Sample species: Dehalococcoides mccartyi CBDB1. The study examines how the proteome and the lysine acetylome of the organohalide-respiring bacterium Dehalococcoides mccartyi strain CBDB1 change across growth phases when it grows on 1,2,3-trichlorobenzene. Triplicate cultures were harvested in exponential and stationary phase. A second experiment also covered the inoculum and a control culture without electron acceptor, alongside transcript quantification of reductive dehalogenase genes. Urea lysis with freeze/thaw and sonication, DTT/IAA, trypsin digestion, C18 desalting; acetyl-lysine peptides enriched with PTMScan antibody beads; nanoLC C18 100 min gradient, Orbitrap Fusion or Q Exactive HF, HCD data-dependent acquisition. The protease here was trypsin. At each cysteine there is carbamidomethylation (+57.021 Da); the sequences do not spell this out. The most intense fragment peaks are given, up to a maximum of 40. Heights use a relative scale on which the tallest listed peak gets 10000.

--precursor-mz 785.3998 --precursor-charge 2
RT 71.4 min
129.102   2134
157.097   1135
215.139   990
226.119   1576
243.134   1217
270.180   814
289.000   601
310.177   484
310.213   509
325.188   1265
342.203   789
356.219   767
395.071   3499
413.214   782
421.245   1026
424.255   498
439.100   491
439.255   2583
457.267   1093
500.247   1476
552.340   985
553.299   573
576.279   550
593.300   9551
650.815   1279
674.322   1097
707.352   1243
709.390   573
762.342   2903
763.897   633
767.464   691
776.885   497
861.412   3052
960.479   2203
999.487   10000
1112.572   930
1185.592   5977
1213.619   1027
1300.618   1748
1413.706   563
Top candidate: [Carbamyl]-ILDPQVVGEEHYK
Match probability: 80%
Close rivals: none in contention
Observed mass: 1568.785 Da
Fragment matches:
129.102   2134 (a1)
157.097   1135 (b1)
215.139   990 (?)
226.119   1576 (int PQ)
243.134   1217 (?)
270.180   814 (b2)
289.000   601 (?)
310.177   484 (y2)
310.213   509 (?)
325.188   1265 (int PQV)
342.203   789 (?)
356.219   767 (?)
395.071   3499 (?)
413.214   782 (?)
421.245   1026 (?)
424.255   498 (int PQVV)
439.100   491 (?)
439.255   2583 (?)
457.267   1093 (?)
500.247   1476 (?)
552.340   985 (?)
553.299   573 (?)
576.279   550 (y4)
593.300   9551 (y10++)
650.815   1279 (y11++)
674.322   1097 (?)
707.352   1243 (y12++)
709.390   573 (b6)
762.342   2903 (y6)
763.897   633 (?)
767.464   691 (?)
776.885   497 (parent-NH3++)
861.412   3052 (y7)
960.479   2203 (y8)
999.487   10000 (?)
1112.572   930 (?)
1185.592   5977 (y10)
1213.619   1027 (?)
1300.618   1748 (y11)
1413.706   563 (y12)